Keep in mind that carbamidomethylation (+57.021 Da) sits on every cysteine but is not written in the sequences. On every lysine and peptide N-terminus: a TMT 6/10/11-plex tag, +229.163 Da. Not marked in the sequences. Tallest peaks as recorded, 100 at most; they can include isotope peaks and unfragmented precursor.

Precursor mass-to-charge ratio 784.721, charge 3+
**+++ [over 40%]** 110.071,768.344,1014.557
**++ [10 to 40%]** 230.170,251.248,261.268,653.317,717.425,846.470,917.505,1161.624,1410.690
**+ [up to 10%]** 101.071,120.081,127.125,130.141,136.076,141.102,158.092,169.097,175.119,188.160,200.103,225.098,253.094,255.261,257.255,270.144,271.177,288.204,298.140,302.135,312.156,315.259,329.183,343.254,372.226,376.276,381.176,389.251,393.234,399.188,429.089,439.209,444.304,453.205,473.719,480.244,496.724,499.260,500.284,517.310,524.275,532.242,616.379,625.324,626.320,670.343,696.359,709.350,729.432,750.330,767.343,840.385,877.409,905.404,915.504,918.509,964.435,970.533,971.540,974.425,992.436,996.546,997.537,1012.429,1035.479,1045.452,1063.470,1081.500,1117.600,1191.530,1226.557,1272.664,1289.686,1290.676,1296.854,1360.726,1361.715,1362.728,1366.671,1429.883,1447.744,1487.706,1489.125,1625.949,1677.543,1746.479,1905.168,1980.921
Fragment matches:
175.119: y_1+
288.204: y_2+
389.251: y_3+
517.310: y_4+
616.379: y_5+
717.425: y_6+
846.470: y_7+
917.505: y_8+
1014.557: y_9+
1161.624: y_10+
1289.686: y_11+
1360.726: y_12+
1447.744: y_13+
393.234: b_1+
524.275: b_2+
653.317: b_3+
768.344: b_4+
905.404: b_5+
453.205: b_5++
992.436: b_6+
496.724: b_6++
1063.470: b_7+
532.242: b_7++
1191.530: b_8+
158.092: y_1-NH3+
271.177: y_2-NH3+
372.226: y_3-NH3+
500.284: y_4-NH3+
996.546: y_9-H2O+
1272.664: y_11-NH3+
750.330: b_4-H2O+
974.425: b_6-H2O+
1045.452: b_7-H2O+
625.324: a_3+
877.409: a_5+
964.435: a_6+
1035.479: a_7+
141.102: PA-CO internal
169.097: PA internal
200.103: AQ internal
225.098: HS internal
253.094: DH internal
298.140: PAE internal
302.135: AET internal
329.183: TVQ internal
399.188: PAET internal
101.071: Q immonium
110.071: H immonium
120.081: F immonium
136.076: Y immonium
230.170: tag ion
127.125: reporter
130.141: reporter
918.509: y_8+ isotope
Likeliest peptide: YMEDHSAQFPAETVQTLR
How sure: 99%
Modifications: only the fixed ones | Elemental formula: C100[13C]4H159N26[15N]O33S | Monoisotopic mass: 2351.1419 Da | Intensity explained: 77% | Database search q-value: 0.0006 | Protein: EF-hand domain-containing protein 1 (MGAL_10B034900, A0A8B6DR40) | Observed mass: 2351.141 Da | Stretches of unproven order: none

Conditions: The material is from Mytilus galloprovincialis. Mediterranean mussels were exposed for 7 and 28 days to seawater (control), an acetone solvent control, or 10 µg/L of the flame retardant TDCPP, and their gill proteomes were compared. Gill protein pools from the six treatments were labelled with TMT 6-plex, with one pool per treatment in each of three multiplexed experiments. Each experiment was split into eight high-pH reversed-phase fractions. Gill proteins extracted in urea/thiourea/CHAPS, pooled (4 gills), acetone-precipitated, reduced, alkylated, trypsin-digested, TMT6plex-labelled, high-pH reversed-phase fractionated (8 fractions); nanoLC-MS/MS on an LTQ Orbitrap Elite. Sample conditions: run type: fraction series; material: gills; mixed conditions: control, solvent control (acetone) and TDCPP 10 µg/L at 7 and 28 days; extract: high pH reversed-phase peptide fraction; fraction: fraction 3. Digestion was done with trypsin. The mass spectrometer was LTQ Orbitrap Elite.